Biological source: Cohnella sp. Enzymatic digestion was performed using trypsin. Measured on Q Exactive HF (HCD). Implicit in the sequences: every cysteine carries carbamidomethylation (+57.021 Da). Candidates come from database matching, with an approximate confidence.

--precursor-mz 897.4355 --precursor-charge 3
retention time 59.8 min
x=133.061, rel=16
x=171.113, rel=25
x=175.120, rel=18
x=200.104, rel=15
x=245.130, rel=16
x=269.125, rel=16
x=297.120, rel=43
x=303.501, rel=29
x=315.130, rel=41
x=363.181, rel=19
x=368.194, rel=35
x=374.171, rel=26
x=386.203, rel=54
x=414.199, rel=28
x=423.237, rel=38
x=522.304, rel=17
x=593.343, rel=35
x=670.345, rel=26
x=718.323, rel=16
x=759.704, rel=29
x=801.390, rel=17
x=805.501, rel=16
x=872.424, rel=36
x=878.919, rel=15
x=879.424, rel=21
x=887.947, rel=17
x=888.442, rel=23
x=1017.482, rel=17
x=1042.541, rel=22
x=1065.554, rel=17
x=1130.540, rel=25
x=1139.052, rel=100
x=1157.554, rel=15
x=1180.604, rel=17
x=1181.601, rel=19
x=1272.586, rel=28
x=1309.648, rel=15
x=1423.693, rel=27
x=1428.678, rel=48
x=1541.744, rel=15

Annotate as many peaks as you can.
171.11 IG internal; 175.12 y1; 245.13 PF internal; 297.12 b4-H2O; 315.13 b4; 363.18 y3; 374.17 PFE internal; 386.20 a5; 414.20 b5; 670.35 y6; 801.39 y7; 872.42 y8; 878.92 y17^2; 879.42 y17^2 M+1; 1042.54 y10; 1130.54 y21-NH3^2; 1139.05 y21^2; 1157.55 y11; 1272.59 y12; 1428.68 y14; 1541.74 y15

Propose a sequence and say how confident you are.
{"EAGGVPFEFNTIGVDDGIAMGHIGMR": "very high, 99%"}

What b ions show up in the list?
b4 and b5.

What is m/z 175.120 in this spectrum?
m/z 175.120 is identified as y1, representing the last residue (R), charge 1+.